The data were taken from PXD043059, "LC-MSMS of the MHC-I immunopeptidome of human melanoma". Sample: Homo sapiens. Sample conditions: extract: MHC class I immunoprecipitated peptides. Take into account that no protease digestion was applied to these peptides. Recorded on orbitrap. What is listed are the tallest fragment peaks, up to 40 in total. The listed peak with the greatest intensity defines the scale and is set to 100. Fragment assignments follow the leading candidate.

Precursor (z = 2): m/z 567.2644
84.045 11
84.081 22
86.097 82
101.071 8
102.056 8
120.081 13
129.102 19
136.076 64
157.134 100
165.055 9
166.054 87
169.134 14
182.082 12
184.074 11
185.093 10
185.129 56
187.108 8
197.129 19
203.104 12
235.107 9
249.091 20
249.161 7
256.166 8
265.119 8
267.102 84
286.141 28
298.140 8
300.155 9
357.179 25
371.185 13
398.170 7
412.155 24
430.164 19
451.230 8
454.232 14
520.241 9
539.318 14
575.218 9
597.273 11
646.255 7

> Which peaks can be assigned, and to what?
immonium L/I at 86.10, y1-64 at 102.06, immonium Y at 136.08, a2 at 157.13, y1 at 166.05, b2 at 185.13, y2-64 at 203.10, AY internal at 235.11, y2-18 at 249.09, b3 at 256.17, YT internal at 265.12, y2 at 267.10, ADV internal at 286.14, LAD internal at 300.16, ADVA internal at 357.18, AYY internal at 398.17, y3-18 at 412.16, y3 at 430.16, y4-18 at 575.22, y5-18 at 646.26

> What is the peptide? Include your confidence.
ALADVAYYTM[Oxidation], very strong

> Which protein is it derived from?
Unconventional myosin-IXb (MYO9B, Q13459), residues 217 to 226.

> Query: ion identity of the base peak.
Peak m/z 157.134 -> a2: the first 2 residues (AL), charge 1+, minus CO.